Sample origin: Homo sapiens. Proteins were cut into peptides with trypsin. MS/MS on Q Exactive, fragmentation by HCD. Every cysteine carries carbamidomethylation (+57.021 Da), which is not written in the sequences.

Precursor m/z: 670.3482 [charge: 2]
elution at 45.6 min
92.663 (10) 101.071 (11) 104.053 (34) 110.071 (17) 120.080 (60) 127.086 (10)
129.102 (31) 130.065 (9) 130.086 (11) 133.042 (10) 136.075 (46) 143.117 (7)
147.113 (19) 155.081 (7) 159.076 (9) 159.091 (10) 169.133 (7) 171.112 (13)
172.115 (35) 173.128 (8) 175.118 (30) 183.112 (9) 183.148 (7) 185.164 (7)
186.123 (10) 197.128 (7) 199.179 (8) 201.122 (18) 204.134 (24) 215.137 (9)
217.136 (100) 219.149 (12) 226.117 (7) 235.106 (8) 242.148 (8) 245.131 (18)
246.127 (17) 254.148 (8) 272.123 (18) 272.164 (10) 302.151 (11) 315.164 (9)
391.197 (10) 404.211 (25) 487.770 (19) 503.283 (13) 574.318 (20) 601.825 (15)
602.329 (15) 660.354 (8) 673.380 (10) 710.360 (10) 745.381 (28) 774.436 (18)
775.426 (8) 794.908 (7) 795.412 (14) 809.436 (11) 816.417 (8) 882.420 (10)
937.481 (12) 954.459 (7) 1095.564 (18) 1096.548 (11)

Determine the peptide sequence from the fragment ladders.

The 2+ precursor ion, m/z 670.3482, has neutral mass 1338.682 Da.

y ladder, starting at 19.018 for water plus a proton, read from the C-terminus:
y1 147.113: +128.095 = K
y2 204.134: +57.021 = G
y4 404.211: +200.077 = a gap, perhaps A + E
y5 503.283: +99.072 = V
y6 574.318: +71.035 = A
y7 673.380: +99.062 = V
y8 774.436: +101.056 = T
y9 937.481: +163.045 = Y
y11 1095.564: +158.083 = a gap, perhaps A + S, or G + T
Gap between the last y ion and the whole peptide (MH+): 244.13 = a gap, perhaps F + P, or L/I + M

Take a proton (1.007) as the start and read the b series from the N-terminus:
b2 245.131: +244.124 = a gap, perhaps F + P, or L/I + M
b3 302.151: +57.020 = G

The complement of y 937.481 lies 101.06 from b 302.151: T

Putting the steps together: [244.124]GTYTVAV[200.077]GK. This is not a full sequence.

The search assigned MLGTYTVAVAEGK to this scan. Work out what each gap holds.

244.124 = ML (calculated 244.125)
200.077 = AE (calculated 200.080)
Peptide mass: 1338.685 Da (calculated).

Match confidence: confident
Labelled peaks:
y_1: 147.11
y_2: 204.13
y_4: 404.21
y_5: 503.28
y_6: 574.32
y_7: 673.38
y_8: 774.44
y_9: 937.48
y_11: 1095.56
b_2: 245.13
b_3: 302.15
y_1-H2O: 129.10
y_1-NH3: 130.09
y_2-H2O: 186.12
y_3-H2O: 315.16
a_2: 217.14
int(AVA): 242.15
M immonium: 104.05
Y immonium: 136.08